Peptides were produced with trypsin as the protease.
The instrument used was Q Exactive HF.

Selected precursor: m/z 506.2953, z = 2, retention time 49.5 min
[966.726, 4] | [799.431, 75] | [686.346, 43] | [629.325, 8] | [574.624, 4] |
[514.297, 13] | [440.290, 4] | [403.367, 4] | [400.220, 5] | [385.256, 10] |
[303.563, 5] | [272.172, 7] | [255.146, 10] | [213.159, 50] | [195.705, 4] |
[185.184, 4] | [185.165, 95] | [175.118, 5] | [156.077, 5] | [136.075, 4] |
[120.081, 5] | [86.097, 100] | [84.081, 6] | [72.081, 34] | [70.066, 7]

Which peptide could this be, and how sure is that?
1. VILGDELPR - near certain

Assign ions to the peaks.
175.118,y(1)
272.172,y(2)
385.256,y(3)
514.297,y(4)
629.325,y(5)
686.346,y(6)
799.431,y(7)
400.220,y(7)++
213.159,b(2)
255.146,y(2)-NH3
185.165,a(2)
70.066,immonium P
72.081,immonium V
86.097,immonium L/I

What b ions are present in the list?
b2.

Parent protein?
Proteasome subunit beta type-9 (PSMB9, Q3SZC2), residues 207 to 215.